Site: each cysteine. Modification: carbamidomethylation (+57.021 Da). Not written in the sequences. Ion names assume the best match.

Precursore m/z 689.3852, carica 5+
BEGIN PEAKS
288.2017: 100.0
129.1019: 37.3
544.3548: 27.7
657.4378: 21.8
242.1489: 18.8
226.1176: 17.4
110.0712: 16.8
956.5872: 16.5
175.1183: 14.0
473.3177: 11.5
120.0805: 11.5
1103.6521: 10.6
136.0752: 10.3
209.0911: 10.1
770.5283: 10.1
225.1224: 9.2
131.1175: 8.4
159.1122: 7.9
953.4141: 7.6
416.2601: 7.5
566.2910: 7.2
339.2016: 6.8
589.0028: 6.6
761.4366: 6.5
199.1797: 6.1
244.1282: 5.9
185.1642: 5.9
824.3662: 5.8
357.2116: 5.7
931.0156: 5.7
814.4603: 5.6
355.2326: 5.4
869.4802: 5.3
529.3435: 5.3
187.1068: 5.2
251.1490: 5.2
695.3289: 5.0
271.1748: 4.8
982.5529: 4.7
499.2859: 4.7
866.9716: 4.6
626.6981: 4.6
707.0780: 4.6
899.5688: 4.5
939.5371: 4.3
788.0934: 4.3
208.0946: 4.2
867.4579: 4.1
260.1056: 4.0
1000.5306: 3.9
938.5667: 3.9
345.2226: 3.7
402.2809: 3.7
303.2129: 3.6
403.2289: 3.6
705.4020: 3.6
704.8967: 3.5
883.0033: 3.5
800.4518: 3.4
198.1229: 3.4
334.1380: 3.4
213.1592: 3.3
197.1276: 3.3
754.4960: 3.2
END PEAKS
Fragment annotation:
- y2 +RK, 303.21
- y3 +V, 402.28
- y4 +A, 473.32
- y5 +A, 544.35
- y6 +L, 657.44
- y7 +L, 770.53
- y8 +E, 899.57
- y9 +G, 956.59
- y10 +F, 1103.65
- y16^2, 866.97
- y17^2 +K, 931.02
- y22^3, 788.09
- b2 +LQ, 242.15
- b8, 869.48
- y1-18, 129.10
- y9-18, 938.57
- b2-17, 225.12
- int FGE, 334.14
- int EVK-18, 339.20
- int LAAV, 355.23
- int EVK, 357.21
- F immonium, 120.08
Candidates, best first:
* LQANQKSVLVSVSEVKAVAEMQFGELLAAVRK | 90%
Modified residues: none
Chemical formula: C152H260N42O46S
Precursor mass error: -3.5 ppm
Explained intensity: 40%
Backbone bonds with an ion: 14 of 31
Taxon: Homo sapiens
Measured neutral mass: 3441.890 Da

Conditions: The sample was obtained from Homo sapiens. Digestion enzyme: trypsin. Fragmentation used: HCD.